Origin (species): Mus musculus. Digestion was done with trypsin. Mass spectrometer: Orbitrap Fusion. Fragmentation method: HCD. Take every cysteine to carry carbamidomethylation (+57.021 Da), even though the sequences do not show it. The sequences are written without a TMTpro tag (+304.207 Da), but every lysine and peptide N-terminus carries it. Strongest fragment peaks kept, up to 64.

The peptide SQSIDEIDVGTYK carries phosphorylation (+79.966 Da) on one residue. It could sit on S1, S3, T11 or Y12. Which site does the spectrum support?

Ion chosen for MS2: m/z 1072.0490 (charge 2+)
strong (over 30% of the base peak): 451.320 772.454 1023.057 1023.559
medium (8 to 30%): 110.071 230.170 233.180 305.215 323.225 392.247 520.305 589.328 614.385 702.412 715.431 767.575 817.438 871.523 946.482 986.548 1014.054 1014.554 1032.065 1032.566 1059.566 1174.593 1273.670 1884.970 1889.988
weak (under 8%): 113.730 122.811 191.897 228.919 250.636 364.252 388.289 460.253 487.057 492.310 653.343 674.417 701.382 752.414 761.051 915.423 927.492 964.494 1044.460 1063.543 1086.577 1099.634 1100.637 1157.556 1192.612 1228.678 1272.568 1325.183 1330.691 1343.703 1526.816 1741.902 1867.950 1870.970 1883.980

Ion(s) b1 at 392.247 and b2 at 520.305: match for S3, no match for S1. Ion(s) y4 at 772.454, y5 at 871.523 and y6 at 986.548: match for S3, no match for T11. Ion(s) y2 at 614.385, y4 at 772.454 and y5 at 871.523: match for S3, no match for Y12. Modification site S3, peptide SQS[+79.9663]IDEIDVGTYK.

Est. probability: 0.99
Fragment matches: {"451.320": "y1", "614.385": "y2", "715.431": "y3", "772.454": "y4", "871.523": "y5", "986.548": "y6", "1099.634": "y7", "1228.678": "y8", "1343.703": "y9", "392.247": "b1", "520.305": "b2", "915.423": "b5", "1044.460": "b6", "1272.568": "b8", "589.328": "b3-H3PO4", "702.412": "b4-H3PO4", "817.438": "b5-H3PO4", "946.482": "b6-H3PO4", "1059.566": "b7-H3PO4", "1174.593": "b8-H3PO4", "1273.670": "b9-H3PO4", "1330.691": "b10-H3PO4", "364.252": "a1", "492.310": "a2", "1023.057": "prec-H3PO4^2", "305.215": "tag ion", "1023.559": "prec-H3PO4^2+i", "1100.637": "y7+i"}